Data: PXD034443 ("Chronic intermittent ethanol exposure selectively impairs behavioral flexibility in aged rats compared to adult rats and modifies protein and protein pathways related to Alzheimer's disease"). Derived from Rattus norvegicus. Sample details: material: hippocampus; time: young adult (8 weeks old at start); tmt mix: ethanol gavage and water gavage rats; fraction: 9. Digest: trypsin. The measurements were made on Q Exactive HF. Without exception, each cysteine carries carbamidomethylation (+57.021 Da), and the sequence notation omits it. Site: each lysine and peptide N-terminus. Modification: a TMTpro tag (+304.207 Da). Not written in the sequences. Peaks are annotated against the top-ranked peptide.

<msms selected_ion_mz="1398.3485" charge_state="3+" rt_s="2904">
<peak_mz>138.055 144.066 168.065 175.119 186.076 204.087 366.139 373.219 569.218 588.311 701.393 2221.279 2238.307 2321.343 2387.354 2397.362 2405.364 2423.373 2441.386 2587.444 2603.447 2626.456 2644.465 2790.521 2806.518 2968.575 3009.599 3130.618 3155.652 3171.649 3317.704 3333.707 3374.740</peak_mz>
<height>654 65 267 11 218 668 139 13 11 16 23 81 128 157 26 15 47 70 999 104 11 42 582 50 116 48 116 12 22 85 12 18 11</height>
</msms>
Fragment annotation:
- y1+, 175.119
- y3+, 373.219
- y5+, 588.311
- y6+, 701.393
- oxonium HexNAc fragment, 138.055
- oxonium HexNAc fragment, 144.066
- oxonium HexNAc-2H2O, 168.065
- oxonium HexNAc-H2O, 186.076
- oxonium HexNAc, 204.087
- oxonium HexHexNAc, 366.139
- Y0+, 2238.307
- Y1+, 2441.386
- Y2+, 2644.465
- Y3+, 2806.518
- Y4+, 2968.575
- Y5+, 3130.618
Peptide call: GKANSTGTLVITNPTR plus an N-glycan near 1955 Da; its composition is open - 90%
Observed mass: 4192.024 Da